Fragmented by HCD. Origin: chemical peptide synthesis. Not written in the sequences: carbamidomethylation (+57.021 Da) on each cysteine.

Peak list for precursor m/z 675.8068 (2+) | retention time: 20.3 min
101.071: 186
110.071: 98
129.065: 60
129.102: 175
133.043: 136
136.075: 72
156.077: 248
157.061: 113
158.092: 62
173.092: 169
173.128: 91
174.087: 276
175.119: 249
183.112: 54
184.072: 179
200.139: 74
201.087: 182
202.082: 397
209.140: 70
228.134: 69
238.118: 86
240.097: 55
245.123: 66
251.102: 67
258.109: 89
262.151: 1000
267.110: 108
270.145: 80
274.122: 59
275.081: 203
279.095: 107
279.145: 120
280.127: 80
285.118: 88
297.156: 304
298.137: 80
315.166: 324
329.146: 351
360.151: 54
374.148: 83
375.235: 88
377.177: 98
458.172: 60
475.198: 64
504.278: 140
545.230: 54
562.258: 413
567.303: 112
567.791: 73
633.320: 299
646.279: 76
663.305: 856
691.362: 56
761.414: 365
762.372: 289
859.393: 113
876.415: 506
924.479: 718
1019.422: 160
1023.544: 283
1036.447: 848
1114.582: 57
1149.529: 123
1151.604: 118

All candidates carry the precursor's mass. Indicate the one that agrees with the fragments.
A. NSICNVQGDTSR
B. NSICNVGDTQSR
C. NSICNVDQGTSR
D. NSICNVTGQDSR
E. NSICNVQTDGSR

D: NSICNVTGQDSR. Matched b and y fragment ions: 10 for A, 10 for B, 10 for C, 12 for D and 10 for E.

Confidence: confident, 99%
Fragment annotation:
Q immonium: 101.071
C(cam) immonium: 133.043
y1-17: 158.092
a2: 174.087
y1: 175.119
b2-18: 184.072
b2: 202.082
y2-17: 245.123
y2: 262.151
int(IC): 274.122
int(CN): 275.081
b3-18: 297.156
b3-17: 298.137
b3: 315.166
y3-17: 360.151
int(CNV): 374.148
y3: 377.177
b4-17: 458.172
b4: 475.198
y5-17: 545.230
y5: 562.258
y6-17: 646.279
y6: 663.305
y7: 762.372
y8-17: 859.393
y8: 876.415
y9-17: 1019.422
y9: 1036.447
y10: 1149.529